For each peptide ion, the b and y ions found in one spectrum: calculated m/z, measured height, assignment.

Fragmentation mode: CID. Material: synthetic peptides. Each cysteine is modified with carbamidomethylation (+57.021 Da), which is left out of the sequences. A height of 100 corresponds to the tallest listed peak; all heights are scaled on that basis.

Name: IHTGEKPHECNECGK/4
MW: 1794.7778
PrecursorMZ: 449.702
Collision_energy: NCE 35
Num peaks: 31
182.5861 4 y3^2
204.1343 19 y2
205.1133 7 b4^2
251.1503 59 b2
300.8277 7 b8^3
333.6821 13 b6^2
343.8419 31 b9^3
352.1979 14 b3
364.1649 100 y3
377.4833 15 y9^3
382.2085 25 b7^2
384.1442 4 y6^2
409.2194 6 b4
420.1816 32 y10^3
450.7379 5 b8^2
463.1958 9 y11^3
478.2140 15 b12^3
482.2030 4 y12^3
493.2075 35 y4
515.2593 23 b9^2
517.1949 7 y8^2
531.5576 10 b13^3
538.2620 40 b5
561.5718 67 y14^3
565.7213 62 y9^2
595.2746 29 b10^2
607.2504 25 y5
652.2960 38 b11^2
767.2811 9 y6
825.3434 3 b14^2
896.3237 7 y7

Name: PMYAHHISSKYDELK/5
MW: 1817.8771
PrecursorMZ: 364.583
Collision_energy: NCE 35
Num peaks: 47
147.1128 18 y1
195.1234 1 y3^2
229.1005 13 b2
246.4444 12 b6^3
252.6368 3 y4^2
260.1969 27 y2
284.1391 11 b7^3
294.8238 6 y7^3
300.6336 7 b5^2
313.1498 50 b8^3
323.8344 8 y8^3
334.1685 49 y5^2
342.1605 43 b9^3
361.5291 1 y9^3
369.1630 52 b6^2
384.8588 1 b10^3
389.2395 18 y3
392.1638 18 b3
398.2160 25 y6^2
407.2154 8 y10^3
425.7051 23 b7^2
439.2133 11 b11^3
441.7320 44 y7^2
452.9017 54 y11^3
463.2010 7 b4
469.2211 9 b8^2
476.5808 32 y12^3
477.5556 34 b12^3
485.2480 100 y8^2
504.2664 7 y4
520.5698 26 b13^3
530.9352 35 y13^3
541.7900 6 y9^2
558.2645 3 b14^3
574.6154 2 y14^3
576.7845 2 b10^2
600.2599 24 b5
610.3195 4 y10^2
658.3162 6 b11^2
667.3297 12 y5
714.3675 2 y12^2
715.8297 1 b12^2
737.3188 3 b6
795.4247 1 y6
850.4028 1 b7
882.4567 1 y7
937.4349 1 b8

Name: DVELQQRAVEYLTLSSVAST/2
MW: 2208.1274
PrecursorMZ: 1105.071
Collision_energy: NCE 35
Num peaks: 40
344.1452 1 b3
377.2031 1 y4
457.2293 2 b4
464.2351 6 y5
551.2672 39 y6
584.8015 3 b10^2
585.2878 3 b5
664.3512 8 y7
666.3331 11 b11^2
713.3464 3 b6
722.8752 14 b12^2
765.3989 31 y8
773.3990 25 b13^2
829.9410 10 b14^2
869.4476 6 b7
873.4570 47 b15^2
878.4829 10 y9
933.5020 3 y17^2
940.4847 10 b8
966.5073 9 b17^2
1002.0258 79 b18^2
1039.5531 40 b9
1041.5463 24 y10
1045.5419 39 b19^2
1047.5575 8 y19^2
1168.5957 37 b10
1170.5889 14 y11
1269.6572 2 y12
1331.6591 31 b11
1340.6943 1 y13
1444.7430 66 b12
1496.7955 2 y14
1545.7908 17 b13
1624.8541 1 y15
1658.8748 100 b14
1745.9069 18 b15
1752.9126 1 y16
1832.9388 3 b16
1865.9967 1 y17
1932.0073 2 b17

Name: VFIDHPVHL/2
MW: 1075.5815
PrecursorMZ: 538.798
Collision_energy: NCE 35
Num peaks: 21
233.1446 1 y4^2
247.1441 26 b2
269.1608 11 y2
301.6741 5 y5^2
355.1870 1 b6^2
359.1876 9 y6^2
360.2282 6 b3
368.2292 6 y3
415.7296 35 y7^2
465.2820 38 y4
473.2507 100 b8^2
475.2551 10 b4
489.2638 35 y8^2
602.3409 20 y5
612.3140 19 b5
709.3668 2 b6
717.3679 34 y6
808.4352 15 b7
830.4519 47 y7
945.4941 4 b8
977.5203 3 y8

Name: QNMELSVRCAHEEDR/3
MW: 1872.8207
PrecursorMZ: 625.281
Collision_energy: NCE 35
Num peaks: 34
175.1190 4 y1
210.0979 1 y3^2
243.1088 7 b2
290.1459 36 y2
343.1486 11 y5^2
374.1493 5 b3
378.6672 2 y6^2
419.1885 12 y3
458.6825 13 y7^2
479.7424 6 b8^2
503.1919 4 b4
536.7331 9 y8^2
548.2311 21 y4
586.2673 26 y9^2
595.2762 11 b10^2
616.2759 45 b5
629.7833 27 y10^2
663.8057 3 b11^2
685.2900 12 y5
686.3253 45 y11^2
703.3079 3 b6
728.3270 5 b12^2
750.8466 63 y12^2
756.3271 7 y6
792.8483 33 b13^2
802.3763 2 b7
816.3669 100 y13^2
873.3883 26 y14^2
916.3577 4 y7
958.4775 1 b8
1072.4589 1 y8
1118.5082 1 b9
1171.5272 1 y9
1189.5453 1 b10

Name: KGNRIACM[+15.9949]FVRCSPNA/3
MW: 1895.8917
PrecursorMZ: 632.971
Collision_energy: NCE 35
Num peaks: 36
186.1237 2 b2
204.0979 2 y2
285.1795 6 b5^2
300.1666 3 b3
301.1506 22 y3
320.6981 2 b6^2
388.1827 10 y4
400.7134 10 b7^2
402.1951 2 y7^2
456.2677 8 b4
474.2311 25 b8^2
475.7293 8 y8^2
547.7653 45 b9^2
548.2133 45 y5
549.2469 17 y9^2
569.3518 35 b5
640.3889 6 b6
664.7808 5 y11^2
675.3501 20 b11^2
704.3145 33 y6
721.3229 1 y12^2
755.3654 15 b12^2
798.8814 92 b13^2
799.3734 92 y13^2
800.4196 23 b7
803.3829 26 y7
847.4078 15 b14^2
856.3949 24 y14^2
884.9056 100 y15^2
947.4550 8 b8
950.4512 13 y8
1094.5234 1 b9
1097.4867 2 y9
1193.5918 1 b10
1257.5173 2 y10
1441.6384 1 y12

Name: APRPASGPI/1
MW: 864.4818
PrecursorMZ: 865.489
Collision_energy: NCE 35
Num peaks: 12
286.1761 2 y3
325.1983 28 b3
373.2082 6 y4
422.2510 1 b4
444.2453 1 y5
493.2881 8 b5
541.2980 80 y6
580.3202 6 b6
637.3416 23 b7
697.3992 100 y7
734.3944 14 b8
794.4519 8 y8

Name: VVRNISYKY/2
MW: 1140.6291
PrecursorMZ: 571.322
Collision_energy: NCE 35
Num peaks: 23
182.0812 2 y1
199.1441 1 b2
235.1477 1 b4^2
310.1761 11 y2
335.2057 1 b6^2
337.1814 1 y5^2
355.2452 2 b3
394.2029 1 y6^2
416.7374 1 b7^2
469.2881 2 b4
472.2534 3 y7^2
473.2395 5 y3
480.7849 14 b8^2
521.7877 2 y8^2
560.2715 4 y4
582.3722 12 b5
669.4042 27 b6
673.3555 1 y5
787.3985 1 y6
832.4676 100 b7
943.4996 2 y7
960.5625 11 b8
1042.5680 1 y8